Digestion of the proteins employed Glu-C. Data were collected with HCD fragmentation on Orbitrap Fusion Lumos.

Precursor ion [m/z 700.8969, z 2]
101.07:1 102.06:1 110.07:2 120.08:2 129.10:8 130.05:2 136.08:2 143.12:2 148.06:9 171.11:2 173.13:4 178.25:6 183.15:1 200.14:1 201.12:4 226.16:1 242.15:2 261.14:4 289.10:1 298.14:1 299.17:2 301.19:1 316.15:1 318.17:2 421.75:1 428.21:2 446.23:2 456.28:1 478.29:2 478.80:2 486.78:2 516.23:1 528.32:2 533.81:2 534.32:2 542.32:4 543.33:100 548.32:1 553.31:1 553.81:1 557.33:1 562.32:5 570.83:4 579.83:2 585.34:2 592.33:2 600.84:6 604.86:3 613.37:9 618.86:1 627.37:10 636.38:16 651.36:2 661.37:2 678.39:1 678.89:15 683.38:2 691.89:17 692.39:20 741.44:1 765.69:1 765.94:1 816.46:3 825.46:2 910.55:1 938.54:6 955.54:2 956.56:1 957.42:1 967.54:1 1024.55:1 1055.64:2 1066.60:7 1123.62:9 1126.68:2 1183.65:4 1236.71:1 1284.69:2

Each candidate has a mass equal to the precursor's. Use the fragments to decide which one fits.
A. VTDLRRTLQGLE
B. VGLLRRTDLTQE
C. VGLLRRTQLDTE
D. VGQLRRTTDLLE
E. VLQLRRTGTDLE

Selected: A, VTDLRRTLQGLE.

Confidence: confident
Peak identities:
543.33  y9++
692.39  precursor-H2O++ isotope
691.89  precursor-H2O++
627.37  b11++
148.06  y1
1123.62  b10-NH3
1066.60  b9-NH3
600.84  y10++
938.54  b8-NH3
562.32  b10-NH3++
570.83  b10++
201.12  b2
1183.65  y10-NH3
542.32  b9++
173.13  a2
261.14  y2
816.46  y7
446.23  y4
171.11  int(GL)
651.36  y11++
1284.69  y11-NH3
143.12  int(GL-CO)
486.78  y8++
478.29  b8++
533.81  b9-NH3++
299.17  int(LQG)
242.15  int(LQ)
318.17  y3
534.32  y9-H2O++
585.34  b5
825.46  b7-NH3
955.54  y8-NH3
428.21  y4-H2O
130.05  y1-H2O
592.33  y10-NH3++
101.07  immonium Q
618.86  b11-NH3++
316.15  b3
1236.71  b11-NH3
741.44  b6
102.06  immonium E
298.14  b3-H2O
421.75  b7++